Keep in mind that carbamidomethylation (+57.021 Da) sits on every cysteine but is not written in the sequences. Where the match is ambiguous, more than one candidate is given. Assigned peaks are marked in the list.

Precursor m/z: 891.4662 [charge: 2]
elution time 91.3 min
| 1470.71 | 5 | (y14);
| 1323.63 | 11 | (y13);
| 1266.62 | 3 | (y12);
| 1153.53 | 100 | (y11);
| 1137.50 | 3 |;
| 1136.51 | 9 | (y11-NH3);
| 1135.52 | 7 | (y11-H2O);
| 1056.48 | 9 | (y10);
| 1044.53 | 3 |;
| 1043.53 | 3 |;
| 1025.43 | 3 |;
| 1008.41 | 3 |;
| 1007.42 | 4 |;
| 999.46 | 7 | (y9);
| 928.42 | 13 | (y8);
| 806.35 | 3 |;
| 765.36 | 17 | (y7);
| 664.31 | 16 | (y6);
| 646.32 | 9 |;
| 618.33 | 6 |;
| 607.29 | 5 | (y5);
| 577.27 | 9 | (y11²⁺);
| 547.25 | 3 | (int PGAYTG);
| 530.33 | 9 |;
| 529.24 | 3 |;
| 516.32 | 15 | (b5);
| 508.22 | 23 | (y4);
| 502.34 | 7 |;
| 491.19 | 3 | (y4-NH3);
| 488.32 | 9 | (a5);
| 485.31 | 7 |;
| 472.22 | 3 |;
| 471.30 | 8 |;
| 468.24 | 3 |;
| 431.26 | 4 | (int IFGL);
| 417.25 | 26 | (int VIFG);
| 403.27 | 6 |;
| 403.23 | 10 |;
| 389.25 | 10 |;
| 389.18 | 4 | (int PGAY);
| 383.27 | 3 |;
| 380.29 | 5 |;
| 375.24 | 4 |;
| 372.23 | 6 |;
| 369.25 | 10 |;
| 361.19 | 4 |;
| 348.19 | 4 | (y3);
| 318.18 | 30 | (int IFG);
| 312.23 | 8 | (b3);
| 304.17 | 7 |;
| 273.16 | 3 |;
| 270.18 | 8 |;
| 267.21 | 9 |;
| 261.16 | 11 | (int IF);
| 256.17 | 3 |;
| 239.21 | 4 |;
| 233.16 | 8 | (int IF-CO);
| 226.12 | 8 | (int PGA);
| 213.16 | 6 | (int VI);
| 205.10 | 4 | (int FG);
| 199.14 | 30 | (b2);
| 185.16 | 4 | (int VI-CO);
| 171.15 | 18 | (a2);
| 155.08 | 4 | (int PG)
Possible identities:
1. VVIFGLPGAYTGVCSNK (99%)
Calculated mass: 1780.9182 Da | Precursor error: -0.2 ppm | Share of listed intensity explained: 72% | Cleavages seen: 13 of 16

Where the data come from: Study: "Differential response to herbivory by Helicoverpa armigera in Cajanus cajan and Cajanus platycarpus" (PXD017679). Sample origin: Cajanus cajan. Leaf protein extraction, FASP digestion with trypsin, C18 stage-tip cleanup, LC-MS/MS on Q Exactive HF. The digestion used trypsin. MS instrument: Q Exactive HF.